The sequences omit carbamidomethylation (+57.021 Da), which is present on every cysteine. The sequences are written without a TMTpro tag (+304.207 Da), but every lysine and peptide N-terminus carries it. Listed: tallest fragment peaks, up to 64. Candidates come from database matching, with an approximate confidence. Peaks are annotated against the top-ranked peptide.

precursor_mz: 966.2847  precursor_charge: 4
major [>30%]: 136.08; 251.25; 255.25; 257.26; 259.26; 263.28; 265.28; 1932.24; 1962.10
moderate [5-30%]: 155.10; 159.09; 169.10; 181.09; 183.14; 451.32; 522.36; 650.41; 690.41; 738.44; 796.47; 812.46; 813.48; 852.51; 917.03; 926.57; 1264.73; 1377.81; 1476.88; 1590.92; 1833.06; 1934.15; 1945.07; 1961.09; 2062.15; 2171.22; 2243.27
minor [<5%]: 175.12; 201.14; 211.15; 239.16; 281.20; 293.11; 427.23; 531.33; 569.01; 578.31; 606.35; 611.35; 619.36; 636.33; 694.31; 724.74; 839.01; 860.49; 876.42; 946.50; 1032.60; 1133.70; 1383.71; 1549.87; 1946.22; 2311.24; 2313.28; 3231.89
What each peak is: b12 (1962.10), imm(Y) (136.08), b8 (1476.88), b9 (1590.92), y4 (813.48), b6 (1264.73), b10²⁺ (852.51), b11 (1833.06), y3 (650.41), b7 (1377.81), y2 (522.36), y5 (926.57), b15 (2243.27), y1 (451.32), b11²⁺ (917.03), b12-NH3 (1945.07), b5 (1133.70), b16-NH3 (2313.28)
Sequence: KNPNAMLVNLEEPLASTYQDVLYQAK (0.99)
PTMs: only the fixed ones; Chemical formula: C155[13C]21H284N36[15N]6O51S; Mass error: -1.8 ppm; Bonds covered: 14 of 25; Precursor neutral mass: 3861.110 Da; Cleavage: one end was not made by the enzyme; Order taken from the database: K1-A5, P13-A15, S16-V21

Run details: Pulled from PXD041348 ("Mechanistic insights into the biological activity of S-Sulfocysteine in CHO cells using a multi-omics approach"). The sample was prepared from Cricetulus griseus. Conditions of this sample: run type: fraction series; strain: CHO-K1 GS; material: cells; extract: tryptic peptides, high pH reversed-phase fraction; fraction: fraction 4. Proteolytic enzyme: trypsin. For these measurements the instrument was timsTOF Pro.